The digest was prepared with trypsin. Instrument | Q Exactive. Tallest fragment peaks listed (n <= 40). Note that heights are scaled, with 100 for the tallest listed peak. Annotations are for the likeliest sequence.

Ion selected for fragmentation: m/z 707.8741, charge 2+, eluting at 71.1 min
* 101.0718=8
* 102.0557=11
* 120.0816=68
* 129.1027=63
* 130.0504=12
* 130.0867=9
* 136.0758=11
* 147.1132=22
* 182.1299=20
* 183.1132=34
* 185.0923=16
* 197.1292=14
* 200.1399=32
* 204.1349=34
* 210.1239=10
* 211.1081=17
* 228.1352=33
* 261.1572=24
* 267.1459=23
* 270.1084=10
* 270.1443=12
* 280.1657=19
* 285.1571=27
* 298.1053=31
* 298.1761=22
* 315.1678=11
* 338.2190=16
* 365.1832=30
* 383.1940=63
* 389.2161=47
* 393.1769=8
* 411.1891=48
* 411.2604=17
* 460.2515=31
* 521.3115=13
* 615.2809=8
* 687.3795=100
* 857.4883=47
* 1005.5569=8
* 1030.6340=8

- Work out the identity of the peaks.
  147.11 y1
204.13 y2
389.22 y4
460.25 y5
687.38 y8
857.49 y10
298.11 b3
411.19 b4
615.28 b6
129.10 y1-H2O
130.09 y1-NH3
315.17 y3-NH3
393.18 b4-H2O
270.11 a3
383.19 a4
228.14 int. GIG
285.16 int. GIGG
101.07 Q immonium
102.06 E immonium
120.08 F immonium

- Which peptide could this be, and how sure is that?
  (pyro)-QGEIFGIGGLAGQGK
Certainty: 0.99
Could also be: none

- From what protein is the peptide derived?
  ABC transporter, ATP-binding protein (FUT82_04210, A0A0B7GYK8, Treponema phagedenis), residues 301 to 315.

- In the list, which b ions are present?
  b3, b4 and b6.